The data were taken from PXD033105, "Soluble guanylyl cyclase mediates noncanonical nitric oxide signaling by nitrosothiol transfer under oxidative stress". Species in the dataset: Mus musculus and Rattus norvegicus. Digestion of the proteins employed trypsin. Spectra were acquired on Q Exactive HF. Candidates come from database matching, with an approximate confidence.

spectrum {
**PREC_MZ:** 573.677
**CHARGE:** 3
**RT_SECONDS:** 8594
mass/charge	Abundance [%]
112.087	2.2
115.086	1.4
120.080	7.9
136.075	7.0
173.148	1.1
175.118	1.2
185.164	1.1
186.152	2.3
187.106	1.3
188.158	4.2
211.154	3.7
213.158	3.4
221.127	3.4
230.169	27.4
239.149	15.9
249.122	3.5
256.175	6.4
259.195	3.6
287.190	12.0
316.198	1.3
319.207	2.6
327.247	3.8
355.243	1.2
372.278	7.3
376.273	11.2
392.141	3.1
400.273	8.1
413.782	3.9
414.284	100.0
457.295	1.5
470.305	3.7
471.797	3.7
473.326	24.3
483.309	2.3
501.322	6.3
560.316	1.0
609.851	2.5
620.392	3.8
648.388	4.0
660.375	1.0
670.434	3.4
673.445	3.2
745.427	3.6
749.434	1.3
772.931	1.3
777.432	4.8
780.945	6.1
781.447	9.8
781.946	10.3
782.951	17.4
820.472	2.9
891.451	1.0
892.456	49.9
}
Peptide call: (+229.16)-GITFEDVRVPK(+229.16), 99%
Modified residues: a TMT 6/10/11-plex tag on the N-terminus and a TMT 6/10/11-plex tag on K11; Theoretical neutral mass: 1718.0133 Da; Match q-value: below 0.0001; Taxon: Rattus norvegicus; Neutral mass: 1718.009 Da; Residues the ladder does not order: V7-V9
Fragment annotation: {"y5^2": 414.284, "b6": 892.456, "whole tag": 230.169, "y2": 473.326, "b1": 287.190, "y1": 376.273, "b2": 400.273, "imm F": 120.080, "a2": 372.278, "VR internal": 256.175, "b3": 501.322, "b5": 777.432, "b4": 648.388, "a4": 620.392, "y6^2": 471.797, "a1": 259.195, "TF internal": 249.122, "TF-28 internal": 221.127, "FED internal": 392.141, "y8^2": 609.851, "b3-18": 483.309, "imm R-17": 112.087, "a5": 749.434, "VRV internal": 355.243, "y9^2": 660.375}